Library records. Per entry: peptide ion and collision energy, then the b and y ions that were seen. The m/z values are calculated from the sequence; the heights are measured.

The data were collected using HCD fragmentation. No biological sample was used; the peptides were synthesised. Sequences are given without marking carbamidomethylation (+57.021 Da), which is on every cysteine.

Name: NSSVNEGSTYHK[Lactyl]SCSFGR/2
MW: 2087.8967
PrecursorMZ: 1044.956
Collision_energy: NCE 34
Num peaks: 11
175.119 30 y1
202.082 100 b2
232.140 22 y2
289.114 29 b3
379.209 25 y3
466.241 38 y4
631.268 21 b6
1176.492 19 b11
1376.608 13 b12
1458.643 56 y12
1857.771 18 b16

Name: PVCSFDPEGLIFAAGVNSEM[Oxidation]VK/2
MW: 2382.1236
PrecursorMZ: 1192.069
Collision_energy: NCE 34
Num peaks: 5
147.113 27 y1
197.128 100 b2
879.424 41 y8
950.461 52 y9
1168.567 56 y11

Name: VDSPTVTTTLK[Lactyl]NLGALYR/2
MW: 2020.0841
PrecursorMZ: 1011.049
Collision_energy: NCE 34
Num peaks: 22
175.119 20 y1
215.103 9 b2
302.135 7 b3
338.182 10 y2
399.187 1 b4
451.266 6 y3
500.235 7 b5
522.303 8 y4
579.325 26 y5
599.304 4 b6
692.409 10 y6
700.351 1 b7
806.452 30 y7
860.486 2 y15^2+
1006.568 46 y8
1119.652 25 y9
1220.700 47 y10
1321.747 52 y11
1422.795 100 y12
1521.864 16 y13
1622.911 11 y14
1719.964 4 y15

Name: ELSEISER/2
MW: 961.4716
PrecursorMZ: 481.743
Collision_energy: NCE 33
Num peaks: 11
175.119 100 y1
243.134 8 b2
304.162 5 y2
330.166 4 b3
391.194 39 y3
417.222 22 y7^2+
504.278 38 y4
633.320 13 y5
659.325 5 b6
720.352 66 y6
833.436 2 y7

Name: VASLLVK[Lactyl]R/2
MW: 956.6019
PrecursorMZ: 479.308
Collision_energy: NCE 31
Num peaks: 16
171.113 67 b2
175.119 18 y1
258.145 22 b3
294.197 6 y4^2+
350.739 2 y5^2+
371.229 4 b4
375.235 19 y2
429.774 1 y7^2+
474.303 62 y3
484.313 2 b5
583.381 1 b6
587.388 82 y4
700.472 21 y5
783.497 1 b7
787.504 100 y6
858.541 39 y7

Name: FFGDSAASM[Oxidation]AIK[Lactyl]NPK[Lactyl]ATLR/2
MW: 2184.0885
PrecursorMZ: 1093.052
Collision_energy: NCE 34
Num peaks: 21
175.119 28 y1
288.203 15 y2
295.144 14 b2
352.166 5 b3
389.251 20 y3
460.288 22 y4
467.193 13 b4
554.225 6 b5
625.262 4 b6
660.404 6 y5
696.299 7 b7
757.457 97 y6
871.500 91 y7
1001.403 5 b10
1071.616 100 y8
1184.700 50 y9
1255.737 55 y10
1402.772 7 y11
1489.804 20 y12
1560.841 8 y13
1631.879 4 y14

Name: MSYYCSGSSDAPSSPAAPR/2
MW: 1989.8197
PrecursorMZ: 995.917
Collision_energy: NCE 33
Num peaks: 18
175.119 8 y1
219.080 7 b2
272.172 31 y2
343.209 10 y3
382.143 25 b3
511.299 45 y5
545.206 4 b4
598.331 10 y6
685.363 9 y7
782.416 100 y8
853.453 70 y9
968.480 16 y10
1055.512 33 y11
1142.544 28 y12
1199.565 50 y13
1286.597 79 y14
1446.628 52 y15
1609.691 12 y16

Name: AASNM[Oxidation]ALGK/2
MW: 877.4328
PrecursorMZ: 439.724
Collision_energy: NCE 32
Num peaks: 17
143.081 97 b2
147.113 23 y1
204.134 59 y2
230.114 7 b3
317.218 24 y3
325.171 10 y6^2+
344.156 2 b4
368.687 22 y7^2+
388.255 19 y4
404.205 9 y8^2+
491.192 6 b5
535.291 21 y5
649.334 26 y6
675.313 1 b7
732.334 1 b8
736.366 100 y7
807.403 9 y8

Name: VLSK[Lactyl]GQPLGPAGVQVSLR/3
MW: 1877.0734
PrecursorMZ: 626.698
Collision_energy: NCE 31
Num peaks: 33
175.119 29 y1
213.160 11 b2
288.203 3 y2
301.685 2 y5^2+
343.198 10 b6^2+
375.235 13 y3
391.724 5 b7^2+
448.266 3 b8^2+
463.775 28 y9^2+
474.303 11 y4
476.777 1 b9^2+
492.285 13 y10^2+
500.308 5 b4
557.329 2 b5
560.822 1 b11^2+
589.332 1 b12^2+
597.354 11 y12^2+
602.362 27 y5
685.388 35 b6
701.430 11 y6
752.430 1 b15^2+
758.452 100 y7
782.441 5 b7
829.489 40 y8
852.488 1 b17^2+
895.525 3 b8
926.542 26 y9
952.546 12 b9
983.563 44 y10
1096.647 2 y11
1177.658 1 b12
1193.700 3 y12
1276.726 1 b13

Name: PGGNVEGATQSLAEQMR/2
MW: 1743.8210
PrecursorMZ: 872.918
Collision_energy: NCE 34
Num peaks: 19
155.081 18 b2
175.119 42 y1
212.103 19 b3
326.146 54 b4
425.214 23 b5
434.218 18 y3
554.257 11 b6
563.261 11 y4
634.298 14 y5
682.315 6 b8
747.382 9 y6
834.414 34 y7
962.472 23 y8
1063.520 61 y9
1134.557 19 y10
1191.579 95 y11
1320.621 100 y12
1419.690 21 y13
1647.776 15 y16

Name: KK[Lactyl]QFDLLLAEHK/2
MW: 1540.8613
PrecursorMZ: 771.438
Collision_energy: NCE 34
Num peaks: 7
147.113 18 y1
457.277 3 b3
710.420 4 y6
719.372 100 b5
832.456 87 b6
945.540 92 b7
1058.625 20 b8

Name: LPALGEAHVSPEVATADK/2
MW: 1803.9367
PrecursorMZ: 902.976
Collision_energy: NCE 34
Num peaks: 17
147.113 99 y1
211.144 32 b2
262.140 44 y2
282.181 100 b3
333.177 38 y3
434.225 55 y4
505.262 46 y5
604.330 32 y6
652.366 35 b7
677.336 17 y13^2+
789.425 46 b8
830.425 50 y8
888.494 57 b9
917.457 69 y9
975.526 19 b10
1016.526 41 y10
1153.585 35 y11

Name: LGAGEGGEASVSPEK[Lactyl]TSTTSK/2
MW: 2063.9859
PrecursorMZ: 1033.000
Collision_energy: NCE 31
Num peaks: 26
147.113 3 y1
171.113 2 b2
234.145 9 y2
242.150 7 b3
335.193 8 y3
428.214 8 b5
436.240 10 y4
485.235 6 b6
523.272 23 y5
624.320 10 y6
671.299 18 b8
742.337 7 b9
819.397 2 y16^2+
824.436 3 y7
829.369 7 b10
912.429 5 y18^2+
928.437 12 b11
947.947 4 y19^2+
1050.531 49 y9
1137.563 100 y10
1236.632 7 y11
1323.664 26 y12
1394.701 13 y13
1523.744 2 y14
1580.765 7 y15
1637.786 17 y16

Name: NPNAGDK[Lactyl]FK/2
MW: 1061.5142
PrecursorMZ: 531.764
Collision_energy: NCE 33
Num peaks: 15
147.113 34 y1
212.103 42 b2
294.181 36 y2
326.146 9 b3
333.676 2 y5^2+
369.195 2 y6^2+
397.183 4 b4
454.204 1 b5
474.743 50 y8^2+
494.297 41 y3
609.324 22 y4
666.346 89 y5
737.383 100 y6
851.426 67 y7
948.479 5 y8